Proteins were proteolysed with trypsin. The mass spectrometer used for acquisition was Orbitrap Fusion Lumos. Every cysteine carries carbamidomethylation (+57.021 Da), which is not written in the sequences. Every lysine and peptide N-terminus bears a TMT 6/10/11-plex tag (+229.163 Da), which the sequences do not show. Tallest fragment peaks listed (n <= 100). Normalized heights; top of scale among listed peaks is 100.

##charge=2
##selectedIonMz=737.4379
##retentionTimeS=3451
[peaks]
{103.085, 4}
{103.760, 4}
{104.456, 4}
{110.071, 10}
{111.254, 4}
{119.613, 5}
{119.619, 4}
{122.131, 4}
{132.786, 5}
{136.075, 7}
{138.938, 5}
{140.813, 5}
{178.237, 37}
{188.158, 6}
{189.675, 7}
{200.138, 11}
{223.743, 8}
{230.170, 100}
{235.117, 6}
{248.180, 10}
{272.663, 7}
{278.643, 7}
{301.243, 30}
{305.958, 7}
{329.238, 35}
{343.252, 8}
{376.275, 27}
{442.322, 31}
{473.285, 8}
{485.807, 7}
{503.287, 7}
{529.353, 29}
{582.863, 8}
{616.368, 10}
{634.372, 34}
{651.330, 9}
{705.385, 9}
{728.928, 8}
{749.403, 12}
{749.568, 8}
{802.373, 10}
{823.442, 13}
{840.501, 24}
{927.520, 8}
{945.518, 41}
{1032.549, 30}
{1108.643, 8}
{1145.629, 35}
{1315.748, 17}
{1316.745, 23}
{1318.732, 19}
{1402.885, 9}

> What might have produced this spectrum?
VLSPVDSGNK (very high)

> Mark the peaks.
- cleaved tag, 230.17
- a1, 301.24
- b1, 329.24
- y1, 376.28
- b2, 442.32
- b3, 529.35
- y4, 634.37
- parent-NH3^2+, 728.93
- y5, 749.40
- b6, 840.50
- y7, 945.52
- y8, 1032.55
- y9, 1145.63

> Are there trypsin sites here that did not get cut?
Missed cleavages: none.